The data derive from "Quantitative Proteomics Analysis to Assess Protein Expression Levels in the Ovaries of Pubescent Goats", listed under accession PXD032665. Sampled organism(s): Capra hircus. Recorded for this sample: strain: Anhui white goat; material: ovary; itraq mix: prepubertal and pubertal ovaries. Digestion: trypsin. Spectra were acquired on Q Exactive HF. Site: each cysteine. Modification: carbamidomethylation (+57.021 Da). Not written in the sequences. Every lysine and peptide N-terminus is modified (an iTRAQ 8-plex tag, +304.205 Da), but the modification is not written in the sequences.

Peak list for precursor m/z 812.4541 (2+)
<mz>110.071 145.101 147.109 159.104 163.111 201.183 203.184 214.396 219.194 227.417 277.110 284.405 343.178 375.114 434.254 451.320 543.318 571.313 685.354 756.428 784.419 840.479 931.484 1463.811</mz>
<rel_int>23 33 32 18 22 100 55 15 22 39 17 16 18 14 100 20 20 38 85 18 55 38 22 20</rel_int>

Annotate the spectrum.
451.320 -> y1 +K | 840.479 -> y4 +FQN | 434.254 -> b1 +E | 571.313 -> b2 +H | 685.354 -> b3 +N | 784.419 -> b4 +V | 931.484 -> b5 +F | 543.318 -> a2 | 756.428 -> a4 | 110.071 -> Imm-H

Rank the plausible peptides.
EHNVFQNK - near certain, 98%

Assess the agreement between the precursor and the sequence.
The calculated m/z equals 812.4568; accordingly, the error equals -3.3 ppm.